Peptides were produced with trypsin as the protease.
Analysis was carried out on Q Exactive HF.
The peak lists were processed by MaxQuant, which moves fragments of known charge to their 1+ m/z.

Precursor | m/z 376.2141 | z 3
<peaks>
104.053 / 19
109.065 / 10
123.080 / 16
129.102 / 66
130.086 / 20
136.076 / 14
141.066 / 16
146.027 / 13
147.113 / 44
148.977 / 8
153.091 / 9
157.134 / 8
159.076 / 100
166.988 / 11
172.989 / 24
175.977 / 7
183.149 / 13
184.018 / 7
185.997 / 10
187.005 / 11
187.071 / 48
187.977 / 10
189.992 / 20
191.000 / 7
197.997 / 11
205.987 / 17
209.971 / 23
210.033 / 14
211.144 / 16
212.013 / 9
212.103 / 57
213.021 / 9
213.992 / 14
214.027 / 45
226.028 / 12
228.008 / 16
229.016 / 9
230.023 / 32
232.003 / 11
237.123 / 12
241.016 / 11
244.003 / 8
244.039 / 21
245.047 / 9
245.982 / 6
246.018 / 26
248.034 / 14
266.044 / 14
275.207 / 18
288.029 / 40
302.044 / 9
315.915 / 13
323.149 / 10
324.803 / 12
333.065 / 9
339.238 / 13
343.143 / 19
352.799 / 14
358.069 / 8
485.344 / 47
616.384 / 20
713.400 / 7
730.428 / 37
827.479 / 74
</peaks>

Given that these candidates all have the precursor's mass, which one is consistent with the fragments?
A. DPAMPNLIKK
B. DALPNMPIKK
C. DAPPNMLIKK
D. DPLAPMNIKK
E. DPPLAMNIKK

B, sequence DALPNMPIKK. Matching b and y ions: 2 for A, 7 for B, 3 for C, 3 for D and 2 for E.

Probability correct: 99%
Ions assigned:
ion	m/z
y1	147.113
y2	275.207
y4	485.344
y5	616.384
y6	730.428
y7	827.479
b2	187.071
y1-H2O	129.102
y1-NH3	130.086
y6-NH3	713.400
a2	159.076
internal-PIK	339.238
internal-PNM	343.143
imm. M	104.053